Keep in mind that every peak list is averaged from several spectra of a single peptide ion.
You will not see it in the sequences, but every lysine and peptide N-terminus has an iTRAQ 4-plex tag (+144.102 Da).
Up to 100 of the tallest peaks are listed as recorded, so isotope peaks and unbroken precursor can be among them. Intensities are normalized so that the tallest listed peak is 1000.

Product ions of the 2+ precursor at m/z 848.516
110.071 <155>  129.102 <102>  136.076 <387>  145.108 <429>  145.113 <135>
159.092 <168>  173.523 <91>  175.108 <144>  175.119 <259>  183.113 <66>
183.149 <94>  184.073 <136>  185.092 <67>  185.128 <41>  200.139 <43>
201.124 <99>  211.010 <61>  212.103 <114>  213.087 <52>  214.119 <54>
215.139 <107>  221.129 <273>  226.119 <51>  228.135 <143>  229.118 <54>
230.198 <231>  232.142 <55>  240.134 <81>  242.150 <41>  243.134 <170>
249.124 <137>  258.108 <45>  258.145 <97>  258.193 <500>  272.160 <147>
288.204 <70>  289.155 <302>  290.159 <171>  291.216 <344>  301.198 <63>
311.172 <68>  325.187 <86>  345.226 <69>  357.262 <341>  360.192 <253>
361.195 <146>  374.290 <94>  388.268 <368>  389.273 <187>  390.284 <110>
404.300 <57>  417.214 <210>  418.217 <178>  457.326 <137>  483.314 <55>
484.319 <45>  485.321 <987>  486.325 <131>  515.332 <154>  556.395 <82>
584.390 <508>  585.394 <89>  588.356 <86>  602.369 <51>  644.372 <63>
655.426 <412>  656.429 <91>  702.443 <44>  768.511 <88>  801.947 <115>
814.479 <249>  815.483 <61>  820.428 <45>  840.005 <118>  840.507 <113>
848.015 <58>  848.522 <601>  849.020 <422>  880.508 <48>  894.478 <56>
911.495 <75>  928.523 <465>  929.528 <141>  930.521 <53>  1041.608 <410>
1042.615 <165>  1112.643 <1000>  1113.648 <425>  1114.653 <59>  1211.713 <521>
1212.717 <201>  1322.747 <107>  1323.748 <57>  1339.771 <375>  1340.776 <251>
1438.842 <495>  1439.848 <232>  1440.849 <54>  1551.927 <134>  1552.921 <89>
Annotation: 145.11 [whole tag], 175.12 [y1], 185.13 [internal AL], 200.14 [internal VQ-CO], 215.14 [internal LE-CO], 228.14 [internal VQ], 230.20 [a1], 243.13 [internal LE], 258.19 [b1], 288.20 [y2], 357.26 [b2], 457.33 [a3], 485.32 [b3], 486.33 [b3 13C], 515.33 [y4], 556.40 [a4], 584.39 [b4], 585.39 [b4 13C], 644.37 [y5], 655.43 [b5], 656.43 [b5 13C], 768.51 [b6], 814.48 [y7], 815.48 [y7 13C], 840.01 [precursor-NH3++], 840.51 [precursor-NH3++ 13C], 848.52 [precursor++], 849.02 [precursor++ 13C], 911.50 [y8-NH3], 928.52 [y8], 929.53 [y8 13C], 930.52 [y8 13C2], 1041.61 [y9], 1042.62 [y9 13C], 1112.64 [y10], 1113.65 [y10 13C], 1114.65 [y10 13C2], 1211.71 [y11], 1212.72 [y11 13C], 1322.75 [y12-NH3], 1323.75 [y12-NH3 13C], 1339.77 [y12], 1340.78 [y12 13C], 1438.84 [y13], 1439.85 [y13 13C], 1440.85 [y13 13C2]
Proposed peptides:
1. IVQVALNGLENILR | very strong
Molecular formula: C73[13C]3H134N21[15N]O21
Residues whose order the peaks leave open: G8-L9, N11-I12

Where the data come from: Taxonomy: Plasmodium falciparum. Ions fragmented via HCD.